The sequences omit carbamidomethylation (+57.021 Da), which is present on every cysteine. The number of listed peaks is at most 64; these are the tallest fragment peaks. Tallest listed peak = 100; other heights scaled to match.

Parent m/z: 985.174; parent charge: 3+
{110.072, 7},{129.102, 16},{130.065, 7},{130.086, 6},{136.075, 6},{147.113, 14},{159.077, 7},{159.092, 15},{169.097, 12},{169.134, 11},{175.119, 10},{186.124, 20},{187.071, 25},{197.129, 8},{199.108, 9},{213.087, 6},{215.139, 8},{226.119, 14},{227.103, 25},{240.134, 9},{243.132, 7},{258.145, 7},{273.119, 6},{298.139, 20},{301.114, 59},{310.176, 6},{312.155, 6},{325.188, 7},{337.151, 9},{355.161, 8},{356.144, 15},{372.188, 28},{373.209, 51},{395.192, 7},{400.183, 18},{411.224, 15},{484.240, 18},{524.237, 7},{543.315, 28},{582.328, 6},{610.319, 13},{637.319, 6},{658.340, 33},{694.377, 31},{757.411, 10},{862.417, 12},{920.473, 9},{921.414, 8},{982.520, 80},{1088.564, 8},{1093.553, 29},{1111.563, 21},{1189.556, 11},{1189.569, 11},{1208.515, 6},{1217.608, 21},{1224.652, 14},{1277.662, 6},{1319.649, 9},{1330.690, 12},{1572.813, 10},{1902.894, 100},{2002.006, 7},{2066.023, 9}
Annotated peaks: 129.102 -> y1-H2O+, 130.086 -> y1-NH3+, 147.113 -> y1+, 159.077 -> a2+, 169.097 -> int. PA, 169.134 -> int. VP-CO, 187.071 -> b2+, 197.129 -> int. VP, 199.108 -> int. PE-CO, 215.139 -> int. EL-CO, 226.119 -> int. PQ, 227.103 -> int. PE, 243.132 -> int. EL, 258.145 -> y2-H2O+, 273.119 -> a3+, 298.139 -> int. EPA, 301.114 -> b3+, 325.188 -> int. PQV, 337.151 -> int. EPQ-H2O, 355.161 -> int. EPQ, 356.144 -> int. PEE, 372.188 -> a4+, 373.209 -> y3+, 395.192 -> int. PEPA, 400.183 -> b4+, 411.224 -> int. PAEL, 484.240 -> int. PEEK, 524.237 -> int. PEPAE, 543.315 -> y5+, 610.319 -> int. PQVN[Deamidated]GL, 637.319 -> int. PEPAEL, 658.340 -> y6+, 694.377 -> int. PEEKPI, 757.411 -> y7+, 982.520 -> y9+, 1093.553 -> b10+, 1111.563 -> y10+, 1224.652 -> y11+, 1277.662 -> y23++, 1319.649 -> b12+
Possible peptides:
- GENVPEEKPIPEPAELIEPQVN[Deamidated]GLPEK, probability 99%
PTMs: deamidation on N22; Formula: C131H209N31O46; Monoisotopic mass: 2952.4968 Da; Backbone bonds with an ion: 13 of 26; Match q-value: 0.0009; Residues the ladder does not order: G1-E2, P5-I10, P11-E12, P13-L16, P19-Q20, G23-L24, P25-E26

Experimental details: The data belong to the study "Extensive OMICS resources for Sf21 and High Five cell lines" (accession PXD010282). The study's record names Spodoptera frugiperda and Trichoplusia ni. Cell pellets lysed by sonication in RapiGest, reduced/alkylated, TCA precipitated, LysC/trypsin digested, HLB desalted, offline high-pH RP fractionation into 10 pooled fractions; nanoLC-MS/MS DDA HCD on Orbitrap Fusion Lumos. Experimental condition: strain: Sf21; material: cells; extract: tryptic peptides, high pH reversed-phase prefractionated; method: MaxQuant Andromeda peak list, HCD FTMS. Protease for the digest: trypsin. Fragments with a clear isotope pattern were recalculated as singly charged ions.